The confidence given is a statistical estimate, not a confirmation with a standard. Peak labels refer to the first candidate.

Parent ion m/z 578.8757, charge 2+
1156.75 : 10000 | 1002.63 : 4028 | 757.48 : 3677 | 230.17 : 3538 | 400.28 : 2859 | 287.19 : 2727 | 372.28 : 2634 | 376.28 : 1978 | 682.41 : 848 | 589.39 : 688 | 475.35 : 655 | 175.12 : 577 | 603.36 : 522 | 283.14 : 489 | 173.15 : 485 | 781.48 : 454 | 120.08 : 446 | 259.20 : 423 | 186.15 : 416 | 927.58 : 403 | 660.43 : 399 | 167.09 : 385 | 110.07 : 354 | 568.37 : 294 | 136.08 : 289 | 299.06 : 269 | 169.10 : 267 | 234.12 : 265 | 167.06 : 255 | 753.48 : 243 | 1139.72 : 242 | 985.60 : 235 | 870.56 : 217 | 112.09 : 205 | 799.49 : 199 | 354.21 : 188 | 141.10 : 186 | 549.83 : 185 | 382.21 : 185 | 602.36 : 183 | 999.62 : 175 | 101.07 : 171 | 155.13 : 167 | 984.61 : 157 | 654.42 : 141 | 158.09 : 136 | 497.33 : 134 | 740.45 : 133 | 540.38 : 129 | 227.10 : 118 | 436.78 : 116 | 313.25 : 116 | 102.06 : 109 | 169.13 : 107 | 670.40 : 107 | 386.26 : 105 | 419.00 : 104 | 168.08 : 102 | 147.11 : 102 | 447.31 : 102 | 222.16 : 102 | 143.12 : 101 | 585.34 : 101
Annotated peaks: y(1) = 376.28, y(2) = 475.35, y(3) = 589.39, y(4) = 660.43, y(5) = 757.48, y(6) = 870.56, b(1) = 287.19, b(2) = 400.28, b(3) = 497.33, b(4) = 568.37, b(5) = 682.41, b(6) = 781.48, y(5)-17 = 740.45, a(1) = 259.20, a(2) = 372.28, a(4) = 540.38, a(5) = 654.42, a(6) = 753.48, p = 1156.75, internal PAN = 283.14, internal PANV = 382.21, cleaved tag = 230.17
Putative peptide: (tmt)-GLPANVK(tmt), probability 99%
Molecular formula: C47[13C]8H95N11[15N]2O13 | Calculated mass: 1155.7381 Da | Mass error: -1.1 ppm | Share of listed intensity explained: 72% | Bond coverage: 6 of 6 | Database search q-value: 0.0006 | Neutral mass: 1155.737 Da | Residues the ladder does not order: none

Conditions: Material from Cupriavidus necator H16 was analysed. Sample details: strain: H16; material: cells. For digestion, trypsin was used. Analysis was carried out on Q Exactive. Charge deconvolution was applied to those fragments whose charge was readable.